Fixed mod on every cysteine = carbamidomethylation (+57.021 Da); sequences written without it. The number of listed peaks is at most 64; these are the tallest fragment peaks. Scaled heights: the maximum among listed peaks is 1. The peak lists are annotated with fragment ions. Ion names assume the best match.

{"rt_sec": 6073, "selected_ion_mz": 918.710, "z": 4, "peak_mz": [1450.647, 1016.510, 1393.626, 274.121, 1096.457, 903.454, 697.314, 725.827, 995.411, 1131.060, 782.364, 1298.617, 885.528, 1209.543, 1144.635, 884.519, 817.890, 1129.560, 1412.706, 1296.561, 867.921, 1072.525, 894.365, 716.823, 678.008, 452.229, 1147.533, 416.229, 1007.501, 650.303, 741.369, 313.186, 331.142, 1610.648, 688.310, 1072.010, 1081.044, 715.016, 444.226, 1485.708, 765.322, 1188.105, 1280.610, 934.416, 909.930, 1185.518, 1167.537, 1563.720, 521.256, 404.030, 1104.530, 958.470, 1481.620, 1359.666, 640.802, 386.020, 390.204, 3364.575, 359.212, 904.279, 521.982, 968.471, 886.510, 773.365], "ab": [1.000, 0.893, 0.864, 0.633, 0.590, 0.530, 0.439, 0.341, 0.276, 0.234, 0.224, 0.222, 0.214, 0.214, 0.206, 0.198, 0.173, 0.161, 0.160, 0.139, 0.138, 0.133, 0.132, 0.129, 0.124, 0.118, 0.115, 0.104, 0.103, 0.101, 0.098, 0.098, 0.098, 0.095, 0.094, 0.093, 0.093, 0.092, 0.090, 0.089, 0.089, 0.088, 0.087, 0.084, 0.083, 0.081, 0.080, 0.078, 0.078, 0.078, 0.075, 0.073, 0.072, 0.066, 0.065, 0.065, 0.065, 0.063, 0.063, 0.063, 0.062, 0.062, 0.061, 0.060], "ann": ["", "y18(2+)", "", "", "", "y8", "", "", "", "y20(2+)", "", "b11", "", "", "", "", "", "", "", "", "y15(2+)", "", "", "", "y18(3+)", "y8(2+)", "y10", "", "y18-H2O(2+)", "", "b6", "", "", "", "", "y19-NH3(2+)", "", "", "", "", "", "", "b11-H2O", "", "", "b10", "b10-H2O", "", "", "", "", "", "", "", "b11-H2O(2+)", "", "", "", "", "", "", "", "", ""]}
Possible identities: {"AYLQQHPMDTLITQPTVHITHVEDPESGRETK": "90%"}
Molecular formula: C159H251N45O53S
Calculated monoisotopic mass: 3670.8050 Da
Share of listed intensity explained: 26%
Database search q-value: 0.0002
Neutral mass: 3670.811 Da
Residues whose order the peaks leave open: A1-H6, P7-T10, T13-Q14, P15-V17, H18-V22, E23-D24, P25-K32
Probably co-isolated: AMALGPSLTTEDEMQSR, 2+, precursor 918.93. Ions: 274.121: b3, 444.226: b5, 765.322: y6, 894.365: y7, 995.411: y8, 1096.457: y9, 1209.543: y10, 1393.626: y12, 1450.647: y13

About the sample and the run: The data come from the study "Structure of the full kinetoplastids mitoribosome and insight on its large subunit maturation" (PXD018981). Species listed for the study: Leishmania tarentolae and Trypanosoma cruzi cruzi. Proteolysis: trypsin. Spectra from Q Exactive.